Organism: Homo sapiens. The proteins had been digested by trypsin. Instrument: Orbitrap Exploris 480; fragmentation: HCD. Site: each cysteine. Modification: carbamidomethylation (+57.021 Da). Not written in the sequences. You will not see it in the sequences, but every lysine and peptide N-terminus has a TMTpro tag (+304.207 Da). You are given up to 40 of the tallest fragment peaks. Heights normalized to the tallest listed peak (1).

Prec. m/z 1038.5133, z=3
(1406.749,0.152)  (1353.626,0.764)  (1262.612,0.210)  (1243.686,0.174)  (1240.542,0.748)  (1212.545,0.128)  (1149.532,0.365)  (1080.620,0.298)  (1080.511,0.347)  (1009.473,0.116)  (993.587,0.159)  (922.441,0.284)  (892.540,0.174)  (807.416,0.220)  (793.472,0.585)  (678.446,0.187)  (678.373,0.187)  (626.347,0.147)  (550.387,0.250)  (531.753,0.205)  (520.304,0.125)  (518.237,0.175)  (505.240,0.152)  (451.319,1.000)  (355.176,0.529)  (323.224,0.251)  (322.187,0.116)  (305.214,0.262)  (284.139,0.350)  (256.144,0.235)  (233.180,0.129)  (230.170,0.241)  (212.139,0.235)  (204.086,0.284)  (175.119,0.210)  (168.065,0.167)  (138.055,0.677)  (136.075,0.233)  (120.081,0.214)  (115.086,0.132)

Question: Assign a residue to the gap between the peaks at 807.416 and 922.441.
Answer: Gap 115.025: aspartate (D), residue mass 115.027.

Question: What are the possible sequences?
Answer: SGAGTEDSACIPWAYYSTVDQVK, probability 99%

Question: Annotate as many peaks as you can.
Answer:
ion	m/z
y1	451.319
y2	550.387
y3	678.446
y4	793.472
y5	892.540
y6	993.587
y7	1080.620
y8	1243.686
y9	1406.749
b3	520.304
b5	678.373
b6	807.416
b7	922.441
b8	1009.473
b9	1080.511
b10	1240.542
b11	1353.626
a10	1212.545
int. PW-CO	256.144
int. PW	284.139
int. PWA	355.176
int. PWAY	518.237
immonium Y	136.075
whole tag	305.214